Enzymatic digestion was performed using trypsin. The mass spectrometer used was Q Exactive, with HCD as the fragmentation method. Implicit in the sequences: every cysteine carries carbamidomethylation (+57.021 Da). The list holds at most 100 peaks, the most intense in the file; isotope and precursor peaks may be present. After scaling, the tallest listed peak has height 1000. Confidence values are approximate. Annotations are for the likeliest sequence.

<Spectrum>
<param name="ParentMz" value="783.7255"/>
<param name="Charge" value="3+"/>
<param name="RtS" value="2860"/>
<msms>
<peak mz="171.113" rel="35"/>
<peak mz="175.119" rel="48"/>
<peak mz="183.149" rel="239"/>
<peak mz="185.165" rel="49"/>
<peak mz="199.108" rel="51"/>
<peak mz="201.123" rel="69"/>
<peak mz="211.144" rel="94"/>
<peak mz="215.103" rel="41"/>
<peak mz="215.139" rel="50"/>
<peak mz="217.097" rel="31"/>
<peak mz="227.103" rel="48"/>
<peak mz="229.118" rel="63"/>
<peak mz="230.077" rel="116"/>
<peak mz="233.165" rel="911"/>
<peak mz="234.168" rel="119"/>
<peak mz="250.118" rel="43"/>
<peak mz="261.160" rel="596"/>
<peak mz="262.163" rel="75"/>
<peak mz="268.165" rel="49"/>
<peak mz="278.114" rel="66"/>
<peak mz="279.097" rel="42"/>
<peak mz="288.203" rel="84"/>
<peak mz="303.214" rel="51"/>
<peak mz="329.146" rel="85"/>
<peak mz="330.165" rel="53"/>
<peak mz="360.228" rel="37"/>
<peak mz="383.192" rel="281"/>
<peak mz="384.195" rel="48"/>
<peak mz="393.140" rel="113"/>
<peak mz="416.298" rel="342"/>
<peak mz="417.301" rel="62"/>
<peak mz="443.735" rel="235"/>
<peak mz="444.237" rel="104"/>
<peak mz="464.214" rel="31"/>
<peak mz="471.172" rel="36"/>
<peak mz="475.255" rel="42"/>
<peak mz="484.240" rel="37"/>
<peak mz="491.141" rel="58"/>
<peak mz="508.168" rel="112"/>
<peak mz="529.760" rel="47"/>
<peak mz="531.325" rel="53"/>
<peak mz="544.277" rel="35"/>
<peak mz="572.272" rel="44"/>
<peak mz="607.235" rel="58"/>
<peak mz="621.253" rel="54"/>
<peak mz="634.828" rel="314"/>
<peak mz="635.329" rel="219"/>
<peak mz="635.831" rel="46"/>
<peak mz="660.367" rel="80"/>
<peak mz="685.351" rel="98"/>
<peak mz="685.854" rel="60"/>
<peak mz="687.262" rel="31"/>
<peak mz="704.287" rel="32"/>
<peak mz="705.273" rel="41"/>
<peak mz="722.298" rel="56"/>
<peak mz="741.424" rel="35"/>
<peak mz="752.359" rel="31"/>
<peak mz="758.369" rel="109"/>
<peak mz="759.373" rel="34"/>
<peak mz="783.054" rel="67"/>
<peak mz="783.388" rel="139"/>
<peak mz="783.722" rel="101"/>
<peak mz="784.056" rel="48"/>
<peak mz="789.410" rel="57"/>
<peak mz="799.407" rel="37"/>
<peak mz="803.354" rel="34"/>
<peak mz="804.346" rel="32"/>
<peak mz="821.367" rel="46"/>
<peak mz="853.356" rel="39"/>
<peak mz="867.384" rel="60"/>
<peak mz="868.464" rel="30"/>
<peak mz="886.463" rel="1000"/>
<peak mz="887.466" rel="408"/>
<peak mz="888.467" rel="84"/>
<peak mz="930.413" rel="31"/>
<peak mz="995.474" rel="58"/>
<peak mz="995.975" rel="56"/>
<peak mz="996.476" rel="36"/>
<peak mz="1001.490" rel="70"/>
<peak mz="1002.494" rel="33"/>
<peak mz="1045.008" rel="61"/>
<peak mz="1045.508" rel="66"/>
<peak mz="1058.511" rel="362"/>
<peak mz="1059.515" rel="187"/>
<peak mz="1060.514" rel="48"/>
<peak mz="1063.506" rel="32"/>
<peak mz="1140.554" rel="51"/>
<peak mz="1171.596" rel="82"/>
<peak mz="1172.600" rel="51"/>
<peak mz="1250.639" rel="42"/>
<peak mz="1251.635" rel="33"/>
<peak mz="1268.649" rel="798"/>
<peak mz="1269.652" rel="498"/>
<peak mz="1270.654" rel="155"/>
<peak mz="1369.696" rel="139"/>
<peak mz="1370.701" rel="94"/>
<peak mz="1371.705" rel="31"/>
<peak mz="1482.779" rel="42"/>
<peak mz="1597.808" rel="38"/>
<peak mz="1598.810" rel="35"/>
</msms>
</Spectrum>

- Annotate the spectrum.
  171.11: internal-IG | 183.15: internal-PI-CO | 199.11: internal-TP | 201.12: internal-DL-CO | 211.14: internal-PI | 215.10: internal-VD | 215.14: internal-LT | 227.10: internal-PE | 229.12: internal-DL | 230.08: internal-DN | 233.17: a2 | 234.17: a2 13C | 250.12: internal-NY-CO | 261.16: b2 | 262.16: b2 13C | 268.17: internal-PIG | 278.11: internal-NY | 279.10: internal-YD | 303.21: y2 | 329.15: internal-VDN | 330.17: internal-DLT | 360.23: b3 | 383.19: internal-PIGD | 384.20: internal-PIGD 13C | 393.14: internal-DNY | 416.30: y3 | 417.30: y3 13C | 443.74: y7(2+) | 444.24: y7(2+) 13C | 471.17: internal-DPEE | 475.26: b4 | 508.17: internal-DNYD | 529.76: y9(2+) | 531.33: y4 | 572.27: b5-NH3 | 634.83: y11(2+) | 635.33: y11(2+) 13C | 635.83: y11(2+) 13C2 | 660.37: y5 | 685.35: y12(2+) | 685.85: y12(2+) 13C | 752.36: b6 | 783.72: precursor(3+) | 784.06: precursor(3+) 13C | 789.41: y6 | 799.41: y14(2+) | 867.38: b7 | 886.46: y7 | 887.47: y7 13C | 888.47: y7 13C2 | 995.47: y17(2+) | 995.98: y17(2+) 13C | 996.48: y17(2+) 13C2 | 1001.49: y8 | 1002.49: y8 13C | 1045.01: y18(2+) | 1045.51: y18(2+) 13C | 1058.51: y9 | 1059.52: y9 13C | 1060.51: y9 13C2 | 1063.51: b9-H2O | 1171.60: y10 | 1172.60: y10 13C | 1250.64: y11-H2O | 1251.64: y11-H2O 13C | 1268.65: y11 | 1269.65: y11 13C | 1270.65: y11 13C2 | 1369.70: y12 | 1370.70: y12 13C | 1371.71: y12 13C2 | 1482.78: y13 | 1597.81: y14 | 1598.81: y14 13C

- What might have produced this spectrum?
  FLVDNYDLTPIGDPEEDIRK [near certain, 99%]

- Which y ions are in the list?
  y2, y3, y4, y5, y6, y7, y8, y9, y10, y11, y12, y13, y14, y17 and y18.

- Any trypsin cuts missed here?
  1; cleavage was missed after R19.